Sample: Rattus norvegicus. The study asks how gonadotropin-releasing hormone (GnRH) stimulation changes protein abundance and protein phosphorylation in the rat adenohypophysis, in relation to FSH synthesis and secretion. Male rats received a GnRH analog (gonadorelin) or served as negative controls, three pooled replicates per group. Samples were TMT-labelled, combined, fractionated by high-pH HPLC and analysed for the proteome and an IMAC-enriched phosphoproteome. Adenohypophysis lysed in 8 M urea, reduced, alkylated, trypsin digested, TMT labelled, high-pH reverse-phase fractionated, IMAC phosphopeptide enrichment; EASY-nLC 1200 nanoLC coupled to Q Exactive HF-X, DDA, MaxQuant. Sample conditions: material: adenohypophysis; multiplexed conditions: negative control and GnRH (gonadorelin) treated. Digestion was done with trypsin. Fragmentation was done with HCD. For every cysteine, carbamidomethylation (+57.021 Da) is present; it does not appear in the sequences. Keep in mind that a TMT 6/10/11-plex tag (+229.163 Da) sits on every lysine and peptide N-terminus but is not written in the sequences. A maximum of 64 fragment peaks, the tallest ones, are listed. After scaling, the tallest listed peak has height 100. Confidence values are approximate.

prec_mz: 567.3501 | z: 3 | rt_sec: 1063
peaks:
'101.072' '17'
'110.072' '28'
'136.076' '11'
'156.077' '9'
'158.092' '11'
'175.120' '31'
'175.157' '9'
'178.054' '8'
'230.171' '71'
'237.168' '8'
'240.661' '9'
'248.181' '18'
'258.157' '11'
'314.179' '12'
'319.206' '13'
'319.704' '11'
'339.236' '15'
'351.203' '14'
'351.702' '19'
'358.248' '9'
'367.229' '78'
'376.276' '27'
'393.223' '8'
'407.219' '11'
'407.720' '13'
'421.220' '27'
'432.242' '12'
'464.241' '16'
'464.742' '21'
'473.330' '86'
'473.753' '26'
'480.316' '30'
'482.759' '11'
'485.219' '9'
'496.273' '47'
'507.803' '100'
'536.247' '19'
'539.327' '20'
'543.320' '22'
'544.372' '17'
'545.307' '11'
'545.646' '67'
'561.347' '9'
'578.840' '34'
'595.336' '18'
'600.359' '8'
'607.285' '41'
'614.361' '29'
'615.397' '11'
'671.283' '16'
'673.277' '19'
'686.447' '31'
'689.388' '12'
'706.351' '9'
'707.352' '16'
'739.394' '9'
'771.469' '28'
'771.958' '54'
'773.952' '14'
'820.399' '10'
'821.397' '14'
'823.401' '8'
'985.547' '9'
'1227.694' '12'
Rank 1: GKAPSDAAAPK, confident
Elemental formula: C67[13C]12H133N16[15N]3O21
Precursor mass error: +2.8 ppm
Bonds covered: 6 of 10
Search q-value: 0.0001
Protein match: DNA topoisomerase 2 (Top2b, A0A8I5Y7L4)
Residues: 1484-1494
Organism: Rattus norvegicus
Measured neutral mass: 1699.028 Da
Order taken from the database: G1-A3, P4-D6
Assigned peaks: {"y1 +K": 376.276, "y2 +P": 473.330, "y2++": 237.168, "y3 +A": 544.372, "y4 +A": 615.397, "y5 +A": 686.447, "y8 +PSD": 985.547, "b3++ +GKA": 358.248, "b6++ +PSD": 507.803, "b7++ +A": 543.320, "b8++ +A": 578.840, "b9 +A": 1227.694, "b9++": 614.361, "prec-H2O+++": 561.347, "intact tag": 230.171}